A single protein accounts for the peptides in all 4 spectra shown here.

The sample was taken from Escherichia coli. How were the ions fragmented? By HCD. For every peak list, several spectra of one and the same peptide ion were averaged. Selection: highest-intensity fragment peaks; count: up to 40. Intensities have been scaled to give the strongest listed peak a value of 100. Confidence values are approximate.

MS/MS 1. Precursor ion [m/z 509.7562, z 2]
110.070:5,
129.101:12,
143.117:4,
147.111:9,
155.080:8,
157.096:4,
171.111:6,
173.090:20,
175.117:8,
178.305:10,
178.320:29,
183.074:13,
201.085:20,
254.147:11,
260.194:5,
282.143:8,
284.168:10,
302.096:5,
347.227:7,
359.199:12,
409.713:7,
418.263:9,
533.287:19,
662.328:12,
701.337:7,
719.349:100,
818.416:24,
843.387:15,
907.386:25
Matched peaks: y1 at 147.111, y2 at 260.194, y3 at 347.227, y4 at 418.263, y5 at 533.287, y6 at 662.328, y7 at 719.349, y8 at 818.416, y8^2+ at 409.713, b2 at 201.085, y1-H2O at 129.101, y7-H2O at 701.337, b2-H2O at 183.074, b3-H2O at 282.143, a2 at 173.090, internal AV-CO at 143.117, internal VG at 157.096, internal AV at 171.111, internal GED at 302.096
Best hit: EAVGEDASLK
Confidence: 0.99

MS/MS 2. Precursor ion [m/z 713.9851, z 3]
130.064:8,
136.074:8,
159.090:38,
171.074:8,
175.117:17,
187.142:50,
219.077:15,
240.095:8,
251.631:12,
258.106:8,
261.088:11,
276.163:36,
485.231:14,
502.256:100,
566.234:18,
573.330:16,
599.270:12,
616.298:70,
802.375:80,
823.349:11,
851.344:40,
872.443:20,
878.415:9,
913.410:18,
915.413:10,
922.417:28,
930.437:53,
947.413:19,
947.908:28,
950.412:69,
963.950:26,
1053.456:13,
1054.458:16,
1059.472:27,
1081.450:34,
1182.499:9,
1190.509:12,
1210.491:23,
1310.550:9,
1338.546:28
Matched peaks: y1 at 175.117, y2 at 276.163, y4 at 502.256, y4^2+ at 251.631, y5 at 616.298, y6 at 802.375, y7 at 930.437, y8 at 1059.472, y9 at 1190.509, b4 at 566.234, b7 at 851.344, b8 at 950.412, b9 at 1081.450, b10 at 1210.491, b11 at 1338.546, y4-NH3 at 485.231, y5-NH3 at 599.270, y7-NH3 at 913.410, a2 at 219.077, a7 at 823.349, a8 at 922.417, a9 at 1053.456, a10 at 1182.499, a11 at 1310.550, internal EQ-H2O at 240.095, internal EQ at 258.106, internal ME at 261.088, imm Y at 136.074, imm W at 159.090, a9 iso1 at 1054.458
Best hit: DMYRPGMVMEQWNPETR
Confidence: 0.99

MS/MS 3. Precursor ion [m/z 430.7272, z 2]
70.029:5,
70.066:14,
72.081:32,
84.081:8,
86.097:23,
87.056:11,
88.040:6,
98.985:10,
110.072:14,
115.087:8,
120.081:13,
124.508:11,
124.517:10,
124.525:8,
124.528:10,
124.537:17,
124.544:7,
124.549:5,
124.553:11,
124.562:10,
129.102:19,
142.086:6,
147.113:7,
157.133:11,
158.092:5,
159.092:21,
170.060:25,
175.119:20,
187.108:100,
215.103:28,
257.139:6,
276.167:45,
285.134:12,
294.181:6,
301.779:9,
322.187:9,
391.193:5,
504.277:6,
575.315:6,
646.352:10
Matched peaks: y1 at 175.119, y2 at 276.167, y3 at 391.193, y4 at 504.277, y5 at 575.315, y6 at 646.352, b2 at 215.103, y1-NH3 at 158.092, a1 at 88.040, a2 at 187.108, imm V at 72.081, imm L/I at 86.097
Best hit: DVAALDTR
Confidence: 0.99

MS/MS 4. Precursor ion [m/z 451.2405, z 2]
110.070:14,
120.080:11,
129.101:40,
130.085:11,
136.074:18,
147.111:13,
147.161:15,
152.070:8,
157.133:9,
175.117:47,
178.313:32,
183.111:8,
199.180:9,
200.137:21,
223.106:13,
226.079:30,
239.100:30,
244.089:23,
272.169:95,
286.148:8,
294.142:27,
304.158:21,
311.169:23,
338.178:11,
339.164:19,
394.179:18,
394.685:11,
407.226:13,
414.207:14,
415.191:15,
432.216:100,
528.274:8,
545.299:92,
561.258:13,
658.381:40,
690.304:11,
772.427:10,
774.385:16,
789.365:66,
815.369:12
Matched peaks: y1 at 175.117, y2 at 304.158, y3 at 432.216, y4 at 545.299, y5 at 658.381, y6 at 772.427, b2 at 244.089, y2-H2O at 286.148, y3-H2O at 414.207, y3-NH3 at 415.191, y4-NH3 at 528.274, b2-H2O at 226.079, b3-H2O at 339.164
Best hit: ENLLQER
Confidence: 0.99

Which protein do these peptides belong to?
Multifunctional conjugation protein TraI (traI, P14565).